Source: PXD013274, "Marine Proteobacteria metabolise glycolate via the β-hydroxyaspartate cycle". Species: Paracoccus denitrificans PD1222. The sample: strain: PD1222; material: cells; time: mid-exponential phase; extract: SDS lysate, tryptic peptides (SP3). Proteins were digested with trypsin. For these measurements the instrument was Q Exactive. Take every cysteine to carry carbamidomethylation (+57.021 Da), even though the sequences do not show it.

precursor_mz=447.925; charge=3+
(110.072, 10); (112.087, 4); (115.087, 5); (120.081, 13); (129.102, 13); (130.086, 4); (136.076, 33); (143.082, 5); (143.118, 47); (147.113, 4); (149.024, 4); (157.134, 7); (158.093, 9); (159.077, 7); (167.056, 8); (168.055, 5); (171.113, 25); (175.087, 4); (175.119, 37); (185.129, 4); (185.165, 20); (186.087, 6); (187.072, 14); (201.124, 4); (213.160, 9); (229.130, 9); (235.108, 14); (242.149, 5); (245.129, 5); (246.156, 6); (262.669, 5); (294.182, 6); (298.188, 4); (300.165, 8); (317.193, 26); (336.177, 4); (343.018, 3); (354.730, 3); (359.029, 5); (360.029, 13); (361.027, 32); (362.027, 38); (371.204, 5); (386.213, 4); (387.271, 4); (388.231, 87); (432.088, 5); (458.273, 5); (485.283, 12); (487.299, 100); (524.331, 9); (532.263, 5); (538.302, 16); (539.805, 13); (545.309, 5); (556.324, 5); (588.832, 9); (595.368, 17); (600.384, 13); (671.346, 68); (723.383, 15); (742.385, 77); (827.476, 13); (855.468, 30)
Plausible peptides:
  RQTVADAIVAAAR (99%)
Mods: none
Elemental formula: C56H100N20O18
Calculated mass: 1340.7524 Da
Bonds covered: 10 of 12
Protein: Pyruvate kinase (Pden_2276, A1B4C4)
Location: 350-362
Order not shown by the fragments: R1-T3
Interpreted peaks:
175.119: y1+
246.156: y2+
317.193: y3+
388.231: y4+
487.299: y5+
600.384: y6+
386.213: b3+
485.283: b4+
556.324: b5+
671.346: b6+
336.177: b6++
742.385: b7+
855.468: b8+
158.093: y1-NH3+
229.130: y2-NH3+
300.165: y3-NH3+
371.204: y4-NH3+
539.805: b11-H2O++
827.476: a8+
115.087: internal-AA-CO
143.082: internal-AA
143.118: internal-VA-CO
157.134: internal-AI-CO
159.077: internal-AD-CO
171.113: internal-VA
185.129: internal-AI
185.165: internal-IV-CO
187.072: internal-AD
201.124: internal-TV
213.160: internal-IV
242.149: internal-VAA
112.087: immonium R-NH3